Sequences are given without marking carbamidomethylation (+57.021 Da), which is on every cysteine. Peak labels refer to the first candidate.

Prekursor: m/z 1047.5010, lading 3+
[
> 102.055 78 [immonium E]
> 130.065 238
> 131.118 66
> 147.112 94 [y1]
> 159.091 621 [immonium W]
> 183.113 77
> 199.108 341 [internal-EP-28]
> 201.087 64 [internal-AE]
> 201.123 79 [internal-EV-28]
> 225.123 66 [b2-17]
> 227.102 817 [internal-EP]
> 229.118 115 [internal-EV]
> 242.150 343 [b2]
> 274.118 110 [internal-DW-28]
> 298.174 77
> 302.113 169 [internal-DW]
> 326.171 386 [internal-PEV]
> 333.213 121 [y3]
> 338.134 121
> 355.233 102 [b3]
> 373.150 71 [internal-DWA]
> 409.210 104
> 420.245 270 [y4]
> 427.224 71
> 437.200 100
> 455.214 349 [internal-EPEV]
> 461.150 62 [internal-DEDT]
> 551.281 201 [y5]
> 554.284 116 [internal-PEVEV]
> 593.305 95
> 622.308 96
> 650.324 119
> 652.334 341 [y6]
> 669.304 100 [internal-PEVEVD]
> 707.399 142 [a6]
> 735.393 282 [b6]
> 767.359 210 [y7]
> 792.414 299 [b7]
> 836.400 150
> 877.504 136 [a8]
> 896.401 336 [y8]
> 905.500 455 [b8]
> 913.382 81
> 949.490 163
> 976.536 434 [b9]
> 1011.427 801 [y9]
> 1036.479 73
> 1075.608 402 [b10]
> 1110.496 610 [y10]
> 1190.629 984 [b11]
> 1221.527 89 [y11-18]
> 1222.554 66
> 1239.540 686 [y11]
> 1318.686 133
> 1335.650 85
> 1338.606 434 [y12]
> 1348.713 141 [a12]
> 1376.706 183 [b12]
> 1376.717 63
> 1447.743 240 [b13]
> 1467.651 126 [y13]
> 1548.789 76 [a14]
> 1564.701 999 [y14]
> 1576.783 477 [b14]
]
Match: IQLWGHGIAVDWAEPEVEVDEDTMSSVK
Match confidence: 99%
Modified residues: none; Formula: C139H210N34O47S; Theoretical neutral mass: 3139.4808 Da; Bond coverage: 23 of 27; Neutral mass: 3139.481 Da; Order not shown by the fragments: I1-Q2, W4-H6, S26-V27

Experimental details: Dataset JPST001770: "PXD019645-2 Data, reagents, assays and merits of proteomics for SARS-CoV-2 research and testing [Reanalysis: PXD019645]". Proteins were subjected to digestion with trypsin. Instrument used: Orbitrap Fusion Lumos.